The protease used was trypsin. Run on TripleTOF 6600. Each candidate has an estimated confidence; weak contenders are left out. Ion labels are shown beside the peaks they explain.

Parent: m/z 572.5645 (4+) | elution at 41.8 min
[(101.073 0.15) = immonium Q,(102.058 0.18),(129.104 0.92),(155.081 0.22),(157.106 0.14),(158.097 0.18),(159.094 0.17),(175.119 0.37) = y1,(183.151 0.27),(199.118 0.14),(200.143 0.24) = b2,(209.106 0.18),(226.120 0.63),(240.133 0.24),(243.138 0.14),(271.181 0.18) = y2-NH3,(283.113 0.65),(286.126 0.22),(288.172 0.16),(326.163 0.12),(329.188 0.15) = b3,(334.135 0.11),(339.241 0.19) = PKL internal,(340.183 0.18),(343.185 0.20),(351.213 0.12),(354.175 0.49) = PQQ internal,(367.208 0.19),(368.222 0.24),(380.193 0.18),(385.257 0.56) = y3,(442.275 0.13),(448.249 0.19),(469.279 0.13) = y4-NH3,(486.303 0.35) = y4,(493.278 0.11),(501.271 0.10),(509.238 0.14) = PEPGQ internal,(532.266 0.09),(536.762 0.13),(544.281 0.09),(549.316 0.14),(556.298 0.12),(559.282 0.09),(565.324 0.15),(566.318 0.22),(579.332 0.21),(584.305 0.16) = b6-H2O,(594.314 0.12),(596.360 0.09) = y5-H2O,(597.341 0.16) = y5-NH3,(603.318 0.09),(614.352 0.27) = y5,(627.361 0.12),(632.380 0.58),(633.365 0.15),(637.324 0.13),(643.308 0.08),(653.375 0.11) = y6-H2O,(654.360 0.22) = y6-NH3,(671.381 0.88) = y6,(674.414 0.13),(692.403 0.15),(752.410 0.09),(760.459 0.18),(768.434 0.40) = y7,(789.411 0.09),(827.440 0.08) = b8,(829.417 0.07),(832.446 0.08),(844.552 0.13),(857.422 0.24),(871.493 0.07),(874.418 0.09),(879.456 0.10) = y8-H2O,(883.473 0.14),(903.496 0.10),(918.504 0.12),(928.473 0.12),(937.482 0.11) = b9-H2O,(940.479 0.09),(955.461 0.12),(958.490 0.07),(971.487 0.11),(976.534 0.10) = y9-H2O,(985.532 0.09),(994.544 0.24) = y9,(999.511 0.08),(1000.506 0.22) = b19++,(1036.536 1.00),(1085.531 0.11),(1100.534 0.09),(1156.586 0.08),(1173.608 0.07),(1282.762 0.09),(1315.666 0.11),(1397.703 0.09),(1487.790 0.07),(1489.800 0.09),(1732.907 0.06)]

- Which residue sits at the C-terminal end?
  Arginine, symbol R.

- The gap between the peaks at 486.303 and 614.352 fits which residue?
  Peak-to-peak difference 128.049; matches glutamine (Q), residue mass 128.059.

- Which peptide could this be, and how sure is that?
  1) AKESSVPQQPKLPEPGQTPIR [confident, 99%]

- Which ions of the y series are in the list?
  y1, y3, y4, y5, y6, y7 and y9.